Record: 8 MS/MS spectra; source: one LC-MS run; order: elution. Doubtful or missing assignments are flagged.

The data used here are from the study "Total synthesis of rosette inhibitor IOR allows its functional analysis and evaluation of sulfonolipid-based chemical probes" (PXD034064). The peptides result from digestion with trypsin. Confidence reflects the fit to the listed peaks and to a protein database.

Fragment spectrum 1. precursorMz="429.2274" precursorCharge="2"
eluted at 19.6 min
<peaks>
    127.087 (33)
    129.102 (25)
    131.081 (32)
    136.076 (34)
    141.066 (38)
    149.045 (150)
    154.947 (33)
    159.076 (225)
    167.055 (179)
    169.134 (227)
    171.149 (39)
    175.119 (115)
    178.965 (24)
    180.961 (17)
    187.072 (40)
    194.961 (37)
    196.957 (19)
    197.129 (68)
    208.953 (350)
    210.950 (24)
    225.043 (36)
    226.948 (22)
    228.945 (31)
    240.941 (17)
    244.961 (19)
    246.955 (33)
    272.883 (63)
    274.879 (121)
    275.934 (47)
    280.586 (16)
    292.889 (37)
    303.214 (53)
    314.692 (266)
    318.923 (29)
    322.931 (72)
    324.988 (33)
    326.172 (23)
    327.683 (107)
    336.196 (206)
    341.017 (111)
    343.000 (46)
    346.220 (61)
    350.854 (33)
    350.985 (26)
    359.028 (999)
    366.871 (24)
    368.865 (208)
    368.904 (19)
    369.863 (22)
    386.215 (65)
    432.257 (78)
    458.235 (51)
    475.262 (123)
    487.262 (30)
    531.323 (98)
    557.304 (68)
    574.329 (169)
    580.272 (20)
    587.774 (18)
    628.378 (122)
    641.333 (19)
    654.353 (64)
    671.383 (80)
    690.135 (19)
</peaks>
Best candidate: DAPVEK(carb)R
How sure: 90%
Monoisotopic mass: 856.4403 Da
Organism: Salpingoeca rosetta
Peak labels: a2 159.08; y1 175.12; b2 187.07; int PVE 326.17; y5-NH3^2 327.68; y5^2 336.20; y2 346.22; y3-NH3 458.24; y3 475.26; y4-NH3 557.30; y4 574.33; y5-NH3 654.35; y5 671.38

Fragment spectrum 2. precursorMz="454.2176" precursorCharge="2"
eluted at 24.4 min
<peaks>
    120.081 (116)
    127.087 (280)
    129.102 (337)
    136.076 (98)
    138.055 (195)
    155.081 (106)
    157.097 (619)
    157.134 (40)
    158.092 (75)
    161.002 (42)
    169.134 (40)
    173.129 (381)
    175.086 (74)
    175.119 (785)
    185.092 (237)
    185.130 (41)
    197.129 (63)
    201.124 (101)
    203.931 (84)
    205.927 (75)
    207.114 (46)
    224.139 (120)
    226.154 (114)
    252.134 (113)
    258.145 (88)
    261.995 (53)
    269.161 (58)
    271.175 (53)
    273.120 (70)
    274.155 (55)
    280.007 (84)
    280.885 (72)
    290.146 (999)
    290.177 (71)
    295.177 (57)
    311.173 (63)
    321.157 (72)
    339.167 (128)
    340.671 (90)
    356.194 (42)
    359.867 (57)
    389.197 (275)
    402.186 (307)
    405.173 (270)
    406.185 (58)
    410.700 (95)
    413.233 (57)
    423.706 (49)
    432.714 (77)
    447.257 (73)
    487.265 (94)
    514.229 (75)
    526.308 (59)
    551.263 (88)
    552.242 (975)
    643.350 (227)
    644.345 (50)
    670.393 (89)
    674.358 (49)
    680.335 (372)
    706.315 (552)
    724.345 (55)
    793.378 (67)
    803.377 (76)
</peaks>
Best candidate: (carb)-SPKFDDR
How sure: 70%
Not ruled out: SPK(carb)FDDR (15%)
Organism: Salpingoeca rosetta
Peak labels, assuming the first: imm(F) 120.08; y1-NH3 158.09; y1 175.12; int PK 226.15; b4^2 252.13; y2-NH3 273.12; y2 290.15; b3-NH3 339.17; y5^2 340.67; b3 356.19; y6^2 389.20; y3 405.17; y4 552.24; y5 680.34

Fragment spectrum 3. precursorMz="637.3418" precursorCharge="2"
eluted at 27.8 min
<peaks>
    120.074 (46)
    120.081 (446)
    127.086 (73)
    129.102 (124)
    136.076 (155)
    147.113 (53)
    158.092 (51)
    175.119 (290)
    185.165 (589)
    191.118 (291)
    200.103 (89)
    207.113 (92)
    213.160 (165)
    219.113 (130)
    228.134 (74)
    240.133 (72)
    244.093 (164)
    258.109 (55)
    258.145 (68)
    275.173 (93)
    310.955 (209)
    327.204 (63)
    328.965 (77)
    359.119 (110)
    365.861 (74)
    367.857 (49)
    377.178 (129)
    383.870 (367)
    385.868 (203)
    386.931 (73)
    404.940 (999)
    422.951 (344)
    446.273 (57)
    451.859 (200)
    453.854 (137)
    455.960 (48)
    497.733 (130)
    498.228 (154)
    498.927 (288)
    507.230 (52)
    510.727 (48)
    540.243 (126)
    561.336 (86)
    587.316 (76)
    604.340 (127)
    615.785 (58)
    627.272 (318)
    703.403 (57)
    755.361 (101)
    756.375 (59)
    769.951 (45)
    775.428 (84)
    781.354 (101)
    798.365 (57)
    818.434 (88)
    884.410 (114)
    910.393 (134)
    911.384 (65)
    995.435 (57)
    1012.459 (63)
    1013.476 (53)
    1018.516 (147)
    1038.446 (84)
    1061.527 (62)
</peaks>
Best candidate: VINEDVSAK(carb)QK
How sure: 75%
Peak labels: y1-H2O 129.10; y1 147.11; a2 185.17; b2 213.16; y2-NH3 258.15; y2 275.17; b3 327.20; y3 446.27; y5-NH3 587.32; y5 604.34; y6 703.40; y7 818.43; y9 1061.53

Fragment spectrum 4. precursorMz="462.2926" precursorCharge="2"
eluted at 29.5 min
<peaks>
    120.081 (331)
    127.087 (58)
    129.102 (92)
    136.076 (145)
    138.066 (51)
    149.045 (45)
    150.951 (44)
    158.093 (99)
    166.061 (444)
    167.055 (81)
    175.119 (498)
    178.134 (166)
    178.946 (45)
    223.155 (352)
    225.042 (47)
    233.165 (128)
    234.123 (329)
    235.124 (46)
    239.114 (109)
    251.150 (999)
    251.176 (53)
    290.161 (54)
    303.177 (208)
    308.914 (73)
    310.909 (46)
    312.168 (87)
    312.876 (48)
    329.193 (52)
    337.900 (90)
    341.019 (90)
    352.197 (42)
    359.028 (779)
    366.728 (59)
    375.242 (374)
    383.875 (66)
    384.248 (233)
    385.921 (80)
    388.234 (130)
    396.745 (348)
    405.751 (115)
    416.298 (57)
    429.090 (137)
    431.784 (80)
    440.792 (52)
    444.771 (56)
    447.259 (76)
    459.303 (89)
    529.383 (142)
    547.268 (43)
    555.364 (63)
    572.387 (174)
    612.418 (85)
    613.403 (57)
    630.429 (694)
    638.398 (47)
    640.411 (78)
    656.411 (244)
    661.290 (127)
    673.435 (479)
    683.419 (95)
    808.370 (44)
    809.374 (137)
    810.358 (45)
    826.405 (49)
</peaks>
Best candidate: LHTLLK(carb)R
How sure: 90%
Monoisotopic mass: 922.5712 Da
Organism: Salpingoeca rosetta
Peak labels: y1-NH3 158.09; y1 175.12; a2 223.16; b2 251.15; y2-NH3 329.19; b3 352.20; b6-NH3^2 366.73; y6-H2O^2 396.75; y6^2 405.75; y3 459.30; y4-NH3 555.36; y4 572.39; y5-NH3 656.41; y5 673.44

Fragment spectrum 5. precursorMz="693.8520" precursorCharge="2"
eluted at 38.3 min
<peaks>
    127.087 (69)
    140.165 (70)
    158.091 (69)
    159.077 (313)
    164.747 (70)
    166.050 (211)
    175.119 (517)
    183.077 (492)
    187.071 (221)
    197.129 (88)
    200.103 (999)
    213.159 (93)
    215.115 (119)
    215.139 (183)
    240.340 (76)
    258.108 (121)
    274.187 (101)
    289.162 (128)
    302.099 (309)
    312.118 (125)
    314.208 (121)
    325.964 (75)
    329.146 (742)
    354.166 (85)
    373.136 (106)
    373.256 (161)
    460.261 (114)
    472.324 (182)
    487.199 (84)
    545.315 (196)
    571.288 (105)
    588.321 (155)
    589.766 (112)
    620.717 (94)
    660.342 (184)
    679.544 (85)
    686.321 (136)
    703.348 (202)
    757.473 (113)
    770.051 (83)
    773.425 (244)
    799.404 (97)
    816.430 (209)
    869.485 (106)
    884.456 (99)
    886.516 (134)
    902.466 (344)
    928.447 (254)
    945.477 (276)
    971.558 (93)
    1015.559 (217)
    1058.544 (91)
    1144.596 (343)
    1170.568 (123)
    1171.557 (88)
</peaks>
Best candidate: AQEIELDQK(carb)NR
How sure: 90%
Monoisotopic mass: 1385.6899 Da
Organism: Salpingoeca rosetta
Peak labels: y1-NH3 158.09; y1 175.12; b2-NH3 183.08; b2 200.10; int QE 258.11; y2 289.16; b3-NH3 312.12; b3 329.15; y3 460.26; y4 588.32; y5-NH3 686.32; y5 703.35; y6-NH3 799.40; y6 816.43; y7-NH3 928.45; y7 945.48; y9-NH3 1170.57

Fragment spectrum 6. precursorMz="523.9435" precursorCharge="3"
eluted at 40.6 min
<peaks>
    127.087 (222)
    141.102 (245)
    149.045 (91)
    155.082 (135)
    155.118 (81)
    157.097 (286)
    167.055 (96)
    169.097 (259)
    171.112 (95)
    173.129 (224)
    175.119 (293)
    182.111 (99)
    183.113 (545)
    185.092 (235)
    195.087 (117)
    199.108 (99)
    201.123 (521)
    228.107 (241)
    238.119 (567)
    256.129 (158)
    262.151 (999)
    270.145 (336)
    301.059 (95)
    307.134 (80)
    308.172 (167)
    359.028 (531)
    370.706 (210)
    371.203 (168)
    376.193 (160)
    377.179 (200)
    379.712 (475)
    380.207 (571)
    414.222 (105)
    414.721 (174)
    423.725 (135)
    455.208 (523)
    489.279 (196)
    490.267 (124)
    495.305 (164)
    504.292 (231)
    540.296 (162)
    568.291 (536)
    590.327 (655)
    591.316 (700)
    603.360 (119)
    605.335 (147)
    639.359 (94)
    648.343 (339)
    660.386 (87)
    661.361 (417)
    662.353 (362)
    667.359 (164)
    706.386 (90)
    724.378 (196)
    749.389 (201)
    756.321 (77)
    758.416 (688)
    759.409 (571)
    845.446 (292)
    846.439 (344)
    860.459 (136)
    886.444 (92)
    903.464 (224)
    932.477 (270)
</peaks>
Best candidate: HGLM(ox)LVGPTGSGK(carb)TR
How sure: 90%
Monoisotopic mass: 1568.8093 Da
Organism: Salpingoeca rosetta
Peak labels: y1 175.12; b2 195.09; b4^2 228.11; int GPT-H2O 238.12; int GPT 256.13; b3 308.17; y8-H2O^2 414.72; y8^2 423.73; b4 455.21; y4 504.29; a5 540.30; b5 568.29; y5 591.32; b6-CH4SO 603.36; y6 648.34; b7-CH4SO 660.39; b6 667.36; b7 724.38; y7 749.39; y8 846.44; y9-NH3 886.44; y9 903.46

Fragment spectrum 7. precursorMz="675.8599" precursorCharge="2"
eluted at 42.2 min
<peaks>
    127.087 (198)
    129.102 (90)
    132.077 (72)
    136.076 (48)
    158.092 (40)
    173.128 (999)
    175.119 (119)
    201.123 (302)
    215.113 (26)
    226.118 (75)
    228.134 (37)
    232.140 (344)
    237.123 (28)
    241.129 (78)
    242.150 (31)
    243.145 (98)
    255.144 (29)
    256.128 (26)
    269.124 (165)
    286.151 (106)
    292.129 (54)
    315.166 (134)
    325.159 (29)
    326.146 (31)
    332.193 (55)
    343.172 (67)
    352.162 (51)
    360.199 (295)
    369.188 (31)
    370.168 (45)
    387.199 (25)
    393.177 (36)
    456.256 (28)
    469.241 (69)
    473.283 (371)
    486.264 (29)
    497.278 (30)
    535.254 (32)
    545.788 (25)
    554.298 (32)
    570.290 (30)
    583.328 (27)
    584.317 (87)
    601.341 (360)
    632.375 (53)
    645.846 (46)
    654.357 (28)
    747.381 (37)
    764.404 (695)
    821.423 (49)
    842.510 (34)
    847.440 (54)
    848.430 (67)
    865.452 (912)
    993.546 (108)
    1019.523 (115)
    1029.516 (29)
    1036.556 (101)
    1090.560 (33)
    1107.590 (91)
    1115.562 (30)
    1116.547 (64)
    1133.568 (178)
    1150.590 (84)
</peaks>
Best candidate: SLNK(carb)TYQLQGR
How sure: 90%
Monoisotopic mass: 1349.7052 Da
Organism: Salpingoeca rosetta
Peak labels: imm(Y) 136.08; y1-NH3 158.09; a2 173.13; y1 175.12; b2 201.12; y2-NH3 215.11; int LN 228.13; y2 232.14; int QL 242.15; int NK(carb) 286.15; int YQ 292.13; b3 315.17; y3-NH3 343.17; y3 360.20; int NK(carb)T-H2O 369.19; int NK(carb)T 387.20; int TYQ 393.18; y4-NH3 456.26; b4-NH3 469.24; y4 473.28; b4 486.26; b5-NH3 570.29; y5-NH3 584.32; y5 601.34; y6-NH3 747.38; y6 764.40; y7-H2O 847.44; y7-NH3 848.43; y7 865.45; y8-NH3 1019.52; y8 1036.56; y9-NH3 1133.57; y9 1150.59

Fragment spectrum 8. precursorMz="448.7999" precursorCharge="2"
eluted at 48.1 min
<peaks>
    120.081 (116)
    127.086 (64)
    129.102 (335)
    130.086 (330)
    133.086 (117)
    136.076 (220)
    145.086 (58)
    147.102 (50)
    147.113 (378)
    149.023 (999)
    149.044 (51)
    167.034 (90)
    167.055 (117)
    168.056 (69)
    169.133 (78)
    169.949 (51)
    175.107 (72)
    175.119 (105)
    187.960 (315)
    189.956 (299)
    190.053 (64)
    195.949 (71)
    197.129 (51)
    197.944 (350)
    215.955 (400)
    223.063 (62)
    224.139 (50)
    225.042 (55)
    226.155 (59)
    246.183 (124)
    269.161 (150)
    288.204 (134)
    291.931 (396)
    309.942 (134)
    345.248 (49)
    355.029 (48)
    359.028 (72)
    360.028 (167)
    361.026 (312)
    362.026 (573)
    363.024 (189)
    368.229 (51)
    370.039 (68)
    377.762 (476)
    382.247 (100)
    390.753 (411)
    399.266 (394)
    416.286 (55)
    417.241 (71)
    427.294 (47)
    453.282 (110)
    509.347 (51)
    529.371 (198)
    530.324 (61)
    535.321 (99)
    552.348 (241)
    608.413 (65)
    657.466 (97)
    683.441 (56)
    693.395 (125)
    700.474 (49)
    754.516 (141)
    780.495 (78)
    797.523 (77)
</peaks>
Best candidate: VPK(carb)LAVVK
How sure: 90%
Monoisotopic mass: 895.5855 Da
Organism: Salpingoeca rosetta
Peak labels: y1-H2O 129.10; y1-NH3 130.09; y1 147.11; a2 169.13; b2 197.13; y2 246.18; y3 345.25; b3 368.23; int PK(carb)L 382.25; y7-NH3^2 390.75; y7^2 399.27; y4 416.29; int PK(carb)LA 453.28; y5 529.37; b5-NH3 535.32; b5 552.35; y6-NH3 683.44; y6 700.47; y7-NH3 780.50; y7 797.52